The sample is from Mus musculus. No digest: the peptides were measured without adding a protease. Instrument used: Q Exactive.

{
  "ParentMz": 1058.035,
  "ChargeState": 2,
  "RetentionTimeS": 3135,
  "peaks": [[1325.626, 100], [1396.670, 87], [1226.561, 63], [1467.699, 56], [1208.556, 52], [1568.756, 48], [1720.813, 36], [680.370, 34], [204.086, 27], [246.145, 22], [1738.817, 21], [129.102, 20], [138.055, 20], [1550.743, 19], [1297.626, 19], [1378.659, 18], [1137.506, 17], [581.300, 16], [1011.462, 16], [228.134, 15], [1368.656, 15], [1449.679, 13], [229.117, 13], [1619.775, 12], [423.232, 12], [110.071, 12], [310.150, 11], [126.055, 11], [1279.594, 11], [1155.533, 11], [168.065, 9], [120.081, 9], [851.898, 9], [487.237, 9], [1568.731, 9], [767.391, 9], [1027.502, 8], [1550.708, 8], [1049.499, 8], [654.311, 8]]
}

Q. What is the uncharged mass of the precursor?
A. 2114.055 Da, which is the difference m/z − 1.00728 multiplied by 2.

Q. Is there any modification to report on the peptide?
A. No reportable modification.

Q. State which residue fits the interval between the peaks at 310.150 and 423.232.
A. The residue mass of leucine or isoleucine (L/I) is 113.084, which matches the gap of 113.082.

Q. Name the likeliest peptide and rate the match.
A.
  TAHLSAVSEDGSAVAATSTINL - 99%

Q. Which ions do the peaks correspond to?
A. b14 = 1325.626, b15 = 1396.670, b13 = 1226.561, b16 = 1467.699, b13-H2O = 1208.556, b17 = 1568.756, b7 = 680.370, y2 = 246.145, b19-H2O = 1738.817, b17-H2O = 1550.743, a14 = 1297.626, b15-H2O = 1378.659, b12-H2O = 1137.506, b6 = 581.300, b10 = 1011.462, y2-H2O = 228.134, b16-H2O = 1449.679, y2-NH3 = 229.117, b4 = 423.232, imm(H) = 110.071, b3 = 310.150, b12 = 1155.533, b8 = 767.391, precursor-NH3 2+ = 1049.499, b14-H2O 2+ = 654.311